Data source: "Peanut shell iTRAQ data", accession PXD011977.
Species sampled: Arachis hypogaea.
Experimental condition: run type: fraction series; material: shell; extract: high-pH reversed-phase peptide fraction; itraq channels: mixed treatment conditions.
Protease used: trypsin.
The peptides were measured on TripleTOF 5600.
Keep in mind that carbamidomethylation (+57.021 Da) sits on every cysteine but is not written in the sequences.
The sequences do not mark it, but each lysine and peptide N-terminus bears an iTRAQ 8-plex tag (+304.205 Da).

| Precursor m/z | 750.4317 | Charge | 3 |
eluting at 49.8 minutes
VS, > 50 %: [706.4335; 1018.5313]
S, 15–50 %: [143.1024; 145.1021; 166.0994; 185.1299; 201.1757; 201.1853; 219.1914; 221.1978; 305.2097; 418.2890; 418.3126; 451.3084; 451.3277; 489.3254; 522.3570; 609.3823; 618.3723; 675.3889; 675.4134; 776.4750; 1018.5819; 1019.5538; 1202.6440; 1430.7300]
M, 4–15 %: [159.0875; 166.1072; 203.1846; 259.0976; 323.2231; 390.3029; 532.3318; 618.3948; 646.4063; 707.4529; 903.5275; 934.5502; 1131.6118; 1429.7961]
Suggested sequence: LAEGLDDLALDIPSAK [99%]
PTMs: only the fixed ones
Chemical formula: C86[13C]14H169N23[15N]2O32
Theoretical neutral mass: 2248.2776 Da
Precursor mass error: -1.9 ppm
Bonds covered: 13 of 15
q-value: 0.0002
Observed mass: 2248.273 Da
Order not shown by the fragments: L5-D7
Peaks accounted for:
305.21  whole tag
390.30  a1
418.29  b1
451.31  y1
489.33  b2
522.36  y2
609.38  y3
618.37  b3
675.39  b4
706.43  y4
934.55  y6
1018.53  b7
1131.61  b8
1202.64  b9
1430.73  b11